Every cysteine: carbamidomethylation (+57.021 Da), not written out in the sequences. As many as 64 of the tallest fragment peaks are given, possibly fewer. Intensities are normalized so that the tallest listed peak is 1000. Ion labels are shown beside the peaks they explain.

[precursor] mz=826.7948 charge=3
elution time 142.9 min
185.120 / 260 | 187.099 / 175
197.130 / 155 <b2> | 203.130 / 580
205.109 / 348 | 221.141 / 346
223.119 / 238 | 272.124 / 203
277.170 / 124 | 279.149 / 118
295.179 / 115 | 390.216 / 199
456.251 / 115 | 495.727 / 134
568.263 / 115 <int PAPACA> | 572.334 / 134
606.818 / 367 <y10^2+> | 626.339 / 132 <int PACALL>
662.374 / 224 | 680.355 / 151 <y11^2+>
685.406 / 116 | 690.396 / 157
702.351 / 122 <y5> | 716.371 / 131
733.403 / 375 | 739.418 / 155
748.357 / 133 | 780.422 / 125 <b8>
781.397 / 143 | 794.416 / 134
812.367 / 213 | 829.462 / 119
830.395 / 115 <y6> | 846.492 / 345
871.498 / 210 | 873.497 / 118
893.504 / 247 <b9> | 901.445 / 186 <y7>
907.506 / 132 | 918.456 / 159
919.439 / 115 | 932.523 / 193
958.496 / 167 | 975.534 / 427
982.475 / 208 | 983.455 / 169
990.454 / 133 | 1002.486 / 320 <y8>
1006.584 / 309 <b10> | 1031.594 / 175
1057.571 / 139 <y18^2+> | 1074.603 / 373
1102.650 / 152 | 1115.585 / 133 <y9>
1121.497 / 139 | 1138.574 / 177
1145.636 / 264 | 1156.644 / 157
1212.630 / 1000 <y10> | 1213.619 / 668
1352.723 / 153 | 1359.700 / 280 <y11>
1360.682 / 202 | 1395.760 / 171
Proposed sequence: VPAPACALLLLFPLTAQHENFR
How sure: strong
Elemental formula: C115H180N30O29S
Backbone bonds with an ion: 12 of 21
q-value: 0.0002
Protein's organism: Homo sapiens
Observed mass: 2477.363 Da

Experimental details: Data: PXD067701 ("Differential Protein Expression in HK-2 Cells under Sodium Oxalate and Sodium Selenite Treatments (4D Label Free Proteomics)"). Taxonomy: Homo sapiens. Recorded for this sample: strain: HK-2; material: cells. Digested with trypsin. For these measurements the instrument was Q Exactive and fragmentation was done by HCD.